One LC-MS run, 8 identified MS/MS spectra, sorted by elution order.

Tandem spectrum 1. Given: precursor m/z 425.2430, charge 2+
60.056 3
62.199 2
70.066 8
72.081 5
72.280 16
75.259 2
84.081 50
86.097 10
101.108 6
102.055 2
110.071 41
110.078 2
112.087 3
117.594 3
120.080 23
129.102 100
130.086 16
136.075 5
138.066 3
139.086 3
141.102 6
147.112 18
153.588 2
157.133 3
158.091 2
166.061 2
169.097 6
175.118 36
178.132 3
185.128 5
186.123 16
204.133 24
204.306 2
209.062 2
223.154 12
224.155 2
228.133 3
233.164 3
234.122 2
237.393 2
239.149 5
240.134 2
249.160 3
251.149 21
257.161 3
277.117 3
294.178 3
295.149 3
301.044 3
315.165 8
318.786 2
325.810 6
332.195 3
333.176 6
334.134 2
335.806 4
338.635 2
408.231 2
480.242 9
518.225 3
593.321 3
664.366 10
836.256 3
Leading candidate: GKALFEGK
Estimated confidence: 99%
Modifications: none
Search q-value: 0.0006
Source protein: Putative Monoheme cytochrome c (NITMOv2_3685, A0A0K2GHH6)
Location: 59-66
Organism: Nitrospira moscoviensis
Ion assignments:
ion	m/z
K-NH3 immonium	84.08
L/I immonium	86.10
K immonium	101.11
E immonium	102.06
F immonium	120.08
y1-H2O	129.10
y1-NH3	130.09
y1	147.11
b2-NH3	169.10
b2	186.12
y2	204.13
b3-H2O	239.15
b3-NH3	240.13
b3	257.16
y3-H2O	315.17
ALF internal	332.20
y3	333.18
y4	480.24
y5	593.32
y6	664.37

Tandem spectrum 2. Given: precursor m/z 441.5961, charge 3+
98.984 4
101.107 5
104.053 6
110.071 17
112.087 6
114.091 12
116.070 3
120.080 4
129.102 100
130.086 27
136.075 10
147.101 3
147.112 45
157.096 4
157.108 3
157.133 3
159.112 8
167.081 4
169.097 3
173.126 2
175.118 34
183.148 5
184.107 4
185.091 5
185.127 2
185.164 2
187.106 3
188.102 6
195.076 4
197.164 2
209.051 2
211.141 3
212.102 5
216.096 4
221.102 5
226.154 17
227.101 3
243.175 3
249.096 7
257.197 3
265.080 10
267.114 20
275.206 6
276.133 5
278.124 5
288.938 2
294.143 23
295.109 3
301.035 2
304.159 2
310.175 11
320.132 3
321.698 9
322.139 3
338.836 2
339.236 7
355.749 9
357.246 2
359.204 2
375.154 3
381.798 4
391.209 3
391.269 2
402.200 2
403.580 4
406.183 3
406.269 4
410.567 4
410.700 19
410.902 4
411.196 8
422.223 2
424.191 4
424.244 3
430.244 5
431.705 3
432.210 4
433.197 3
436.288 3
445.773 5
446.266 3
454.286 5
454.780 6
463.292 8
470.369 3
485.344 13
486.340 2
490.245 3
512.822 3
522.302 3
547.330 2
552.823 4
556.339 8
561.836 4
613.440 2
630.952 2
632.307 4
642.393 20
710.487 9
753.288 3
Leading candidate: NPSVNTPKPIKK
Estimated confidence: 99%
Modifications: none
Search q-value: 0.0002
Source protein: Putative Monoheme cytochrome c (NITMOv2_0733, A0A0K2G8I5)
Location: 256-267
Organism: Nitrospira moscoviensis
Ion assignments:
ion	m/z
K immonium	101.11
y1-H2O	129.10
y1-NH3	130.09
y1	147.11
a2	184.11
b2-NH3	195.08
b2	212.10
y4++	243.18
y2-H2O	257.20
y2	275.21
KPI internal	339.24
y6++	355.75
y11+++	403.58
y7++	406.27
PKPI internal	436.29
y8-H2O++	454.29
y8-NH3++	454.78
y8++	463.29
y4	485.34
y9++	512.82
y10-H2O++	547.33
y10++	556.34
y5	613.44
y6	710.49

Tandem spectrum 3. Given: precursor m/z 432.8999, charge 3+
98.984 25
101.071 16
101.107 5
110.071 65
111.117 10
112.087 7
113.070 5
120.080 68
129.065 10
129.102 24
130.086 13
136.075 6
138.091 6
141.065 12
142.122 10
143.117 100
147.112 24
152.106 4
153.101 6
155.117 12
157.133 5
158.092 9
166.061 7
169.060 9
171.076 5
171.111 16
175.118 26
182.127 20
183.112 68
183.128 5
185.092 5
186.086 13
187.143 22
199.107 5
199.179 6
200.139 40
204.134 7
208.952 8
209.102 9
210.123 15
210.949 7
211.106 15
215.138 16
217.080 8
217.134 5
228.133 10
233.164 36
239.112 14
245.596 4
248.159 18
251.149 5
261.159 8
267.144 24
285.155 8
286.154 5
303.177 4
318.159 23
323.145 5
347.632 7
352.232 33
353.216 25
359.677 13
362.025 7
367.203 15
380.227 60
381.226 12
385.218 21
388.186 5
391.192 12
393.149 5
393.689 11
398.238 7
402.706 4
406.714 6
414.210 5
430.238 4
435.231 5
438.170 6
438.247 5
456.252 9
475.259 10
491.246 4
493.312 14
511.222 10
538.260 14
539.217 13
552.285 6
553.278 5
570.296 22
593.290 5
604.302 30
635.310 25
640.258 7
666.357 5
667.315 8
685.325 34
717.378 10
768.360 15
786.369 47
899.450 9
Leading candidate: QVGIITDNAHTK
Estimated confidence: 99%
Modifications: none
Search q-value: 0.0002
Source protein: Aspartokinase (lysC, A0A0K2GIY5)
Location: 99-110
Organism: Nitrospira moscoviensis
Ion assignments:
ion	m/z
a1	101.07
K immonium	101.11
H immonium	110.07
y1-H2O	129.10
y1-NH3	130.09
y1	147.11
a2	200.14
b2-H2O	210.12
b2-NH3	211.11
b2	228.13
y2	248.16
b3-H2O	267.14
b3	285.16
NAH internal	323.15
y3-H2O	367.20
b4-H2O	380.23
y3	385.22
y7++	393.69
b4	398.24
DNAH internal	438.17
y4-H2O	438.25
y4	456.25
b5-H2O	493.31
y5-H2O	552.29
y5	570.30
y6-H2O	667.32
y6	685.33
y7-H2O	768.36
y7	786.37
y8	899.45

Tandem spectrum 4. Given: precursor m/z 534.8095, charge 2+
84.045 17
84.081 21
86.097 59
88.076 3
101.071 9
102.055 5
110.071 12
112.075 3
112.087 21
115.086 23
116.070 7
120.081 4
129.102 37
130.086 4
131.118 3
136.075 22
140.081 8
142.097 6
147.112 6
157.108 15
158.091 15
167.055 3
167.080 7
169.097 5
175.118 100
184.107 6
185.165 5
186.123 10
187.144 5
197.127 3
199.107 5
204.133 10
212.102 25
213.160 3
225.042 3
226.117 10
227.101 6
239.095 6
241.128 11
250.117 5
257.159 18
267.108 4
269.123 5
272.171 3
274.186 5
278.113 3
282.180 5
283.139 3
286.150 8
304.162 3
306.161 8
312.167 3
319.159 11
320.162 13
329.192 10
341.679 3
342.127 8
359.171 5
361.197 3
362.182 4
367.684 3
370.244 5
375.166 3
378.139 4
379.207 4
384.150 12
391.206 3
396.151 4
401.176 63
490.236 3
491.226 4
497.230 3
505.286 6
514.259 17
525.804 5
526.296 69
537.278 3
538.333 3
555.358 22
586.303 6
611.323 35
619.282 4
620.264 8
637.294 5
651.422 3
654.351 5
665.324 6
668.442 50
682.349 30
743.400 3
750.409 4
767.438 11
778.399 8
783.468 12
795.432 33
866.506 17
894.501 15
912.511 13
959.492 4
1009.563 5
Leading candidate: REDIPALVR
Estimated confidence: 99%
Modifications: none
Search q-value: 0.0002
Source protein: Nitrogen assimilation regulatory protein NtrX (ntrX, A0A0K2G9K9)
Location: 315-323
Organism: Nitrospira moscoviensis
Ion assignments:
ion	m/z
E-H2O immonium	84.05
L/I immonium	86.10
E immonium	102.06
R-NH3 immonium	112.09
y1-H2O	157.11
y1-NH3	158.09
PA internal	169.10
y1	175.12
LV-CO internal	185.17
LV internal	213.16
y2-NH3	257.16
b2-NH3	269.12
y2	274.19
IPA internal	282.18
b2	286.15
b5++	306.16
b6++	341.68
y3-NH3	370.24
b3-NH3	384.15
b3	401.18
b4-NH3	497.23
b4	514.26
p-H2O++	525.80
p-NH3++	526.30
y5-NH3	538.33
y5	555.36
y6-NH3	651.42
a6	654.35
b6-NH3	665.32
y6	668.44
b6	682.35
a7	767.44
b7-NH3	778.40
y7	783.47
b7	795.43
a8	866.51
b8	894.50
y8	912.51

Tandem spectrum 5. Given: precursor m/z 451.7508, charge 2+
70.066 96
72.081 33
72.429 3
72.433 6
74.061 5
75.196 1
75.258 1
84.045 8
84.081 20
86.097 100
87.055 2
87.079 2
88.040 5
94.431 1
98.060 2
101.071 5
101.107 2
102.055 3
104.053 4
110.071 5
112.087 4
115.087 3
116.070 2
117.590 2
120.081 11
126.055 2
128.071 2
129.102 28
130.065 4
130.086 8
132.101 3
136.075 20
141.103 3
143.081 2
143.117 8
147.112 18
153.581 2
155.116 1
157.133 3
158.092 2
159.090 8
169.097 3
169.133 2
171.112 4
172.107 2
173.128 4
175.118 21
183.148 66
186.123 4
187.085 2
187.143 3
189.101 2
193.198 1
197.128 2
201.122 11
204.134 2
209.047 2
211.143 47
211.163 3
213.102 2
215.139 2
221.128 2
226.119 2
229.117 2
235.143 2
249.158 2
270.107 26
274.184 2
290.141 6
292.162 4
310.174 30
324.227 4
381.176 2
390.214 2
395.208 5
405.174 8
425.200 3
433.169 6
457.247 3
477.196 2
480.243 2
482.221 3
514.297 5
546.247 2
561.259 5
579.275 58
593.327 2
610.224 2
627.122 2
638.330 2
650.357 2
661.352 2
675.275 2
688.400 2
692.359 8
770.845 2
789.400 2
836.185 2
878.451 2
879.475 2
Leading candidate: LPLPGDYK
Estimated confidence: 99%
Modifications: none
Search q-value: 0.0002
Source protein: Hemoglobin-like protein HbN (Modular protein) (Modular protein) (NITMOv2_4131, A0A0K2GHS1)
Location: 161-168
Organism: Nitrospira moscoviensis
Ion assignments:
ion	m/z
P immonium	70.07
K-NH3 immonium	84.08
L/I immonium	86.10
D immonium	88.04
K immonium	101.11
y1-H2O	129.10
y1-NH3	130.09
Y immonium	136.08
y1	147.11
a2	183.15
b2	211.14
PGD internal	270.11
y5++	290.14
y2-H2O	292.16
y2	310.17
b3	324.23
y7++	395.21
y3	425.20
PGDY internal	433.17
PLPGD internal	480.24
y4	482.22
y5-H2O	561.26
y5	579.28
b6	593.33
y6	692.36

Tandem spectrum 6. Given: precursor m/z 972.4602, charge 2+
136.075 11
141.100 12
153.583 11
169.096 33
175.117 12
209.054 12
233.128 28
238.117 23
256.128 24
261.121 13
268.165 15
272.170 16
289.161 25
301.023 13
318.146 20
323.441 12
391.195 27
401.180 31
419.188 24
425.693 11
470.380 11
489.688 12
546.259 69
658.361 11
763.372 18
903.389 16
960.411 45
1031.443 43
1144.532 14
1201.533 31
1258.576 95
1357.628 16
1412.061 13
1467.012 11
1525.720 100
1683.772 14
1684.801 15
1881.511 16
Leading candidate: YPGTPAVGGLAGGGQDAGENR
Estimated confidence: 99%
Modifications: none
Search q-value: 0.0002
Source protein: FIST C-domain domain-containing protein (NITMOv2_0239, A0A0K2G6V2)
Location: 162-182
Organism: Nitrospira moscoviensis
Ion assignments:
ion	m/z
Y immonium	136.08
PA-CO internal	141.10
PA internal	169.10
y1	175.12
a2	233.13
PGT-H2O internal	238.12
PGT internal	256.13
b2	261.12
PAV internal	268.17
y2	289.16
b3	318.15
a4	391.20
b4-H2O	401.18
b4	419.19
y5	546.26
y17++	763.37
y9	903.39
y10	960.41
y11	1031.44
y12	1144.53
y13	1201.53
y14	1258.58
y15	1357.63
y17	1525.72
y19	1683.77

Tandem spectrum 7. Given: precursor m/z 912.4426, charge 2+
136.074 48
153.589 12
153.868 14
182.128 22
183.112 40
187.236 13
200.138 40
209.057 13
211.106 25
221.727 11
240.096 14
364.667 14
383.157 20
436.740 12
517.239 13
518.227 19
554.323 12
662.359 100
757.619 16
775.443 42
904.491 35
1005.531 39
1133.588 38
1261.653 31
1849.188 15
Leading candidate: QVDGYQQTELPYQVR
Estimated confidence: 90%
Modifications: none
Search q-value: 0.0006
Source protein: Segregation and condensation protein A (scpA, A0A0K2GAZ7)
Location: 4-18
Organism: Nitrospira moscoviensis
Ion assignments:
ion	m/z
Y immonium	136.07
a2	200.14
b2-NH3	211.11
b4-NH3	383.16
y5	662.36
y6	775.44
y7	904.49
y8	1005.53
y9	1133.59
y10	1261.65

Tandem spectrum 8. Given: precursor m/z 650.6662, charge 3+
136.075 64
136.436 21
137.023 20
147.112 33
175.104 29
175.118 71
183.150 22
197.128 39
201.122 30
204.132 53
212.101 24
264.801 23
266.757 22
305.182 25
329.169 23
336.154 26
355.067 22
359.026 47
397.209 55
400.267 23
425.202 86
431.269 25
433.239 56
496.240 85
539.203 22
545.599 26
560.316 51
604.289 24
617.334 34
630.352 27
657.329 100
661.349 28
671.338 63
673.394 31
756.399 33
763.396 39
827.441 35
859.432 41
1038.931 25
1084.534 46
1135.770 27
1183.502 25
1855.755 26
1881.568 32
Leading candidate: [Gln->pyro-Glu]-QAEIALKEGAEAVSHGATGK
Estimated confidence: 99%
Modifications: cyclisation to pyroglutamate on the N-terminus
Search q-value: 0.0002
Source protein: Argininosuccinate synthase (argG, A0A0K2G8A9)
Location: 105-124
Organism: Nitrospira moscoviensis
Ion assignments:
ion	m/z
y1	147.11
y2	204.13
y3	305.18
y7++	329.17
a4	397.21
b4	425.20
y5	433.24
b5	496.24
y7	657.33
y14++	671.34
y8	756.40
y16++	763.40
y9	827.44
y12	1084.53

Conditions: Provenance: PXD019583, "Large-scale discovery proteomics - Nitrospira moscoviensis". The material is from Nitrospira moscoviensis. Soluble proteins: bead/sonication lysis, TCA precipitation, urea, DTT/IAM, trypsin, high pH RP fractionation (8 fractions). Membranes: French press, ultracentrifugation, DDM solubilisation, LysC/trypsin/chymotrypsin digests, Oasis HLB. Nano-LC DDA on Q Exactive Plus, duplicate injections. The sample: run type: fraction series; strain: M-1; genome: NZ_CP011801.1; material: cells; medium: NOB mineral salts medium with nitrite; setting: membrane bioreactor, steady state; extract: soluble protein fraction, high pH reversed-phase fractionated; fraction: high pH fraction 3. Protein digestion was performed with trypsin.